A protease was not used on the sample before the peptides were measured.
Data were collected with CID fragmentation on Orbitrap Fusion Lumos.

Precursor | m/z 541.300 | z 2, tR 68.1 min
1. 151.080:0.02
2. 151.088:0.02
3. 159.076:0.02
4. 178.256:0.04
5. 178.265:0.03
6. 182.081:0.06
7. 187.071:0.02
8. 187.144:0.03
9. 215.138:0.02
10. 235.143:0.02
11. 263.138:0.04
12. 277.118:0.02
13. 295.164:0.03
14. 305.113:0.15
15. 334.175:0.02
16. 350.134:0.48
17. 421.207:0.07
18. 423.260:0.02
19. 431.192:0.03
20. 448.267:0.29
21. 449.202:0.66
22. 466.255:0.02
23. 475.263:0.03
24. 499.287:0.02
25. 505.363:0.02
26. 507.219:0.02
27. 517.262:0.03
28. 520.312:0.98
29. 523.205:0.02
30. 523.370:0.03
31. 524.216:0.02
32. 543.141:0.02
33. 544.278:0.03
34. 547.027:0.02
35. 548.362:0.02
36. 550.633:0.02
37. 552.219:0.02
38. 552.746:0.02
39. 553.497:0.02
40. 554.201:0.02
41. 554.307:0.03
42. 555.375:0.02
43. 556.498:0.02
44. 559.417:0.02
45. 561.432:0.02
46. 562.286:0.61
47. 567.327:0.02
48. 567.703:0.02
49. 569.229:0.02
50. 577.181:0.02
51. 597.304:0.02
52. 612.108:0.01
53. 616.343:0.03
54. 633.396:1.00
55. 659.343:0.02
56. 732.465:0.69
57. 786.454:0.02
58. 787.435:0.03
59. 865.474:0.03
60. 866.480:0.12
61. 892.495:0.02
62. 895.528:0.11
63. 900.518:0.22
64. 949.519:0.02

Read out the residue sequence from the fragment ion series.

The precursor m/z of 541.300 at charge 2+ translates to a neutral mass of 1080.585 Da.

Reading the y ions from the C-terminus, with water plus a proton (19.018) as the start:
y1 182.081: +163.063 = Y
y2 295.164: +113.083 = L/I
y3 423.260: +128.096 = K
y4 520.312: +97.052 = P
y5 633.396: +113.084 = L/I
y6 732.465: +99.069 = V
y7 895.528: +163.063 = Y
Difference between MH+ and the last y ion: 186.06 = a mass that would fit W, or A + D, or E + G

b series read N-terminus first; origin at a proton (1.007):
b ion 187.071: +186.064 = a mass that would fit W, or A + D, or E + G
b ion 350.134: +163.063 = Y
b ion 449.202: +99.068 = V
b ion 562.286: +113.084 = L/I
b ion 659.343: +97.057 = P
b ion 787.435: +128.092 = K
b ion 900.518: +113.083 = L/I
What is left from the last b ion to MH+ less water: 163.06 = Y

Together the steps give <186.064>YVLPKLY, with each open stretch written as its mass. I and L are not distinguished.

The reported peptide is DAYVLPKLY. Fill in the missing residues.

186.064: DA, 186.064 by calculation
The peptide's calculated mass is 1080.586 Da.

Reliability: 99%
Identified fragments: 159.08 a(2); 182.08 y(1); 187.07 b(2); 235.14 internal-YV-CO; 263.14 internal-YV; 295.16 y(2); 334.18 internal-AYV; 350.13 b(3); 421.21 a(4); 423.26 y(3); 431.19 b(4)-H2O; 448.27 y(7) 2+; 449.20 b(4); 520.31 y(4); 544.28 b(5)-H2O; 562.29 b(5); 633.40 y(5); 659.34 b(6); 732.47 y(6); 787.44 b(7); 895.53 y(7); 900.52 b(8)